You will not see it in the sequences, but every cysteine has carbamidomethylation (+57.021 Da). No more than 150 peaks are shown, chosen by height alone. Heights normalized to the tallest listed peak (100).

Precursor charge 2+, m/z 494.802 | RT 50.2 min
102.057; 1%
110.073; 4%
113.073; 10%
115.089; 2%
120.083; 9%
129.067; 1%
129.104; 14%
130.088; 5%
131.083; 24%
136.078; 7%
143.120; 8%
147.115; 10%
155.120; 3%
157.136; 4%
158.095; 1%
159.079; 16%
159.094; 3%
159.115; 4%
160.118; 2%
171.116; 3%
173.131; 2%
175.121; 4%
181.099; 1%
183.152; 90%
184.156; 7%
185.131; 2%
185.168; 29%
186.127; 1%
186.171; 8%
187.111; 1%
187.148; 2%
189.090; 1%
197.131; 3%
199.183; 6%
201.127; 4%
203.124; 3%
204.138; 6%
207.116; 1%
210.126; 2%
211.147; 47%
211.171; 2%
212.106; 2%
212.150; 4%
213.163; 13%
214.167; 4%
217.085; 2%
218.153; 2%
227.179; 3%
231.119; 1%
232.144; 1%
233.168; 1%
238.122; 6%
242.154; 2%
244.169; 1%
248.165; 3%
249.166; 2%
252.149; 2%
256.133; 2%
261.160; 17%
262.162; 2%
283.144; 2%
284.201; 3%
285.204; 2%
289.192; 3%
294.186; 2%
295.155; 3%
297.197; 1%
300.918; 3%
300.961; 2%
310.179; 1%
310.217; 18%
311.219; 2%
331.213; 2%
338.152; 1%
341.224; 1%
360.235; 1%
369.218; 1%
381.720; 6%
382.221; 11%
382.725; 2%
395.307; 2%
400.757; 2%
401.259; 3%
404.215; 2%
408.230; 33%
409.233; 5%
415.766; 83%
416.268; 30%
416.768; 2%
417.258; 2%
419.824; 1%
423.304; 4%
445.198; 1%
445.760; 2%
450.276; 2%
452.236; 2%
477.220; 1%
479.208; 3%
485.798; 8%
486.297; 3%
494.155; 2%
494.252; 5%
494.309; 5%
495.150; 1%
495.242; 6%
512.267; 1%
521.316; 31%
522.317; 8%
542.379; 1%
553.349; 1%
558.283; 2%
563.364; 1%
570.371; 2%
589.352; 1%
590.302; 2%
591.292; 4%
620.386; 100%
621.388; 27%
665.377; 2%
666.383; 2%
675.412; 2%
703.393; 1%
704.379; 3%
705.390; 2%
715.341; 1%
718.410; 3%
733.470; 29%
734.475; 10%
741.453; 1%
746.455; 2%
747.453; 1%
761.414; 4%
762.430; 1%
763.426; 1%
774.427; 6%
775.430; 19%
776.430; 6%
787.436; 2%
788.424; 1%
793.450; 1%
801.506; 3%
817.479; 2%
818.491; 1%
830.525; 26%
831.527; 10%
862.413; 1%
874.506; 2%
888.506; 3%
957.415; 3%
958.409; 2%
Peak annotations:
ion	m/z
y_1	147.115
y_2	204.138
y_3	261.160
y_4	408.230
y_5	521.316
y_6	620.386
y_7	733.470
y_8	830.525
y_8^2+	415.766
b_2	159.079
b_3	256.133
b_4	369.218
y_1-H2O	129.104
y_1-NH3	130.088
y_2-H2O	186.127
y_2-NH3	187.111
b_3-H2O	238.122
b_5-H2O	450.276
b_6-H2O	563.364
a_2	131.083
a_4	341.224
precursor-H2O^2+	485.798
PI-CO internal	183.152
IV-CO internal	185.168
PI internal	211.147
IV internal	213.163
PIV internal	310.217
VIF internal	360.235
VIFG internal	417.258
PIVI internal	423.304
PIVIF internal	570.371
immonium F	120.083
PI-CO internal iso1	184.156
IV-CO internal iso1	186.171
PI internal iso1	212.150
IV internal iso1	214.167
y_3 iso1	262.162
PIV internal iso1	311.219
y_4 iso1	409.233
y_8^2+ iso1	416.268
y_8^2+ iso2	416.768
precursor-H2O^2+ iso1	486.297
y_5 iso1	522.317
y_6 iso1	621.388
y_7 iso1	734.475
y_8 iso1	831.527
Assignment: GTPIVIFGGK
Match confidence: 0.99
Other candidates: -
Modifications: none
Chemical formula: C47H77N11O12
Calculated mass: 987.5753 Da
From protein: D-alanine--D-alanyl carrier protein ligase (dltA, A0A1D2LZF9)
Location: 52-61
Protein's organism: Brochothrix thermosphacta
Residues the ladder does not order: G1-T2

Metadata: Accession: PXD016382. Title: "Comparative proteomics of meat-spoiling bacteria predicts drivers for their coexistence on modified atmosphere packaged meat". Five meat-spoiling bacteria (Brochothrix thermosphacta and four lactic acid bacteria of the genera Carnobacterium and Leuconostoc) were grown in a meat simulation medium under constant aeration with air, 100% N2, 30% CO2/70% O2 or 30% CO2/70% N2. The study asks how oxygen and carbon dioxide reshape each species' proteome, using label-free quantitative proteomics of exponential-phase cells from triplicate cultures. Recorded for this sample: material: bacterial cells; medium: meat simulation medium; time: exponential growth phase. Digestion protease: trypsin. Spectra from Q Exactive HF-X, fragmentation method HCD.